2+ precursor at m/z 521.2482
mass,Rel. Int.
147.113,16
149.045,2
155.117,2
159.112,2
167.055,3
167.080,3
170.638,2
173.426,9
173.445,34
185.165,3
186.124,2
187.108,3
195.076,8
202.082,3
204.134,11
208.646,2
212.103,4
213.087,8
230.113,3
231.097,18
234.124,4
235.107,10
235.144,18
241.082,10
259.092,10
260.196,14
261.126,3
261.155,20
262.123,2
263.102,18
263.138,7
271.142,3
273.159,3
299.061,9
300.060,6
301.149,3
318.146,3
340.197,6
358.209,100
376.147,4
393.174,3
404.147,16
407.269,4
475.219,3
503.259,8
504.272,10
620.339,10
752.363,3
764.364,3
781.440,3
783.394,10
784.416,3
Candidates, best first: {"EEYVYPGGK": "confident"}
Mods: none; Molecular formula: C48H68N10O16; Error: +0.4 ppm; Bond coverage: 6 of 8; Protein: Tagatose-6-phosphate kinase (fruK, Q185E1); Location: 30-38; Protein's organism: Clostridioides difficile; Observed mass: 1040.482 Da
Fragment annotation:
y1 147.113
y2-H2O 186.124
y2-NH3 187.108
y2 204.134
PGG internal 212.103
a2 231.097
YV-CO internal 235.144
b2-H2O 241.082
b2 259.092
y3 261.155
YV internal 263.138
YPG internal 318.146
y4-H2O 340.197
y4 358.209
b3-H2O 404.147
y6 620.339

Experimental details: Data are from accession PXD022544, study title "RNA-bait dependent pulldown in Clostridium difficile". Organism(s): Clostridioides difficile 630. Protein digestion was performed with trypsin. MS/MS on Orbitrap Fusion, fragmentation by HCD.